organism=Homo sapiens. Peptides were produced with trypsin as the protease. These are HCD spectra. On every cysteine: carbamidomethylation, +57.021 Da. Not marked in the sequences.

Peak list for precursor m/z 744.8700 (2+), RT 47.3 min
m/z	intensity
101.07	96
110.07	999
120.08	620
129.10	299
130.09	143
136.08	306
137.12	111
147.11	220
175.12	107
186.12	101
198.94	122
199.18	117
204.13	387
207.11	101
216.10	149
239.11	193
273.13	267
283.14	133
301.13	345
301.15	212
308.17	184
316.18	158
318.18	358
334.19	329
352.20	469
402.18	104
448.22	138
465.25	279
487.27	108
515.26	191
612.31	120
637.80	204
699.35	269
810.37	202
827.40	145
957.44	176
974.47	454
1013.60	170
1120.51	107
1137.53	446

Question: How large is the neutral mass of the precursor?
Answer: From (m/z − 1.00728) × 2 we get 1487.725 Da.

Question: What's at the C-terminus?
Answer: Lysine, i.e. K.

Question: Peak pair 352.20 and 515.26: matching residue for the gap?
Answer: The gap comes to 163.06. The residue that fits is tyrosine (Y), residue mass 163.06.

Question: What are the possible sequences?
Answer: {"LTHYFQSFFNGK": "99%"}

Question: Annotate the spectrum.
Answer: 101.07 is immonium Q, 110.07 is immonium H, 120.08 is immonium F, 129.10 is y1-18, 130.09 is y1-17, 136.08 is immonium Y, 147.11 is y1, 186.12 is y2-18, 204.13 is y2, 216.10 is int(QS), 239.11 is int(TH), 273.13 is int(HY-28), 301.13 is int(HY), 301.15 is y3-17, 318.18 is y3, 334.19 is b3-18, 352.20 is b3, 402.18 is int(THY), 448.22 is y4-17, 465.25 is y4, 487.27 is a4, 515.26 is b4, 612.31 is y5, 637.80 is y10^2+, 699.35 is y6, 810.37 is y7-17, 827.40 is y7, 957.44 is y8-17, 974.47 is y8, 1120.51 is y9-17, 1137.53 is y9

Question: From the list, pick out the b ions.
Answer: b3 and b4.

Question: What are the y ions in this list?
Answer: y1, y2, y3, y4, y5, y6, y7, y8, y9 and y10.